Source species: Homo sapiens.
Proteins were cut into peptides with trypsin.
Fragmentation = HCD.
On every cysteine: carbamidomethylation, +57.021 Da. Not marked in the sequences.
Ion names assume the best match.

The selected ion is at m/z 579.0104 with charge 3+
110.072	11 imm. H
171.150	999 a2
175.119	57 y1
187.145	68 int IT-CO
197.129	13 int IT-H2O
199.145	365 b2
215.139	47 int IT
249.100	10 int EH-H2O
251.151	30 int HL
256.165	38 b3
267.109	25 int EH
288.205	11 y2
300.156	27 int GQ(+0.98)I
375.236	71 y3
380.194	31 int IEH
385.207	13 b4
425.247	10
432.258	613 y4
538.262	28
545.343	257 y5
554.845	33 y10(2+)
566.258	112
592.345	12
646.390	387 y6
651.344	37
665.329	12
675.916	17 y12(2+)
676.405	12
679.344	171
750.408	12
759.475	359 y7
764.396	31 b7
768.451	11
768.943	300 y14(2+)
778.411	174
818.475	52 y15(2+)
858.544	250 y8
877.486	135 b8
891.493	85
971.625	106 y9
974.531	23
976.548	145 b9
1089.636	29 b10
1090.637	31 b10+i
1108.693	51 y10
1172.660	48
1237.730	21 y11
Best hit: VVGQ(+0.98)IEHLVITLGSLR
Certainty: 0.99
Mods: deamidation on Q4
Elemental formula: C78H135N21O23
Share of listed intensity explained: 86%
Protein's organism: Homo sapiens
Measured neutral mass: 1734.009 Da
Order not shown by the fragments: none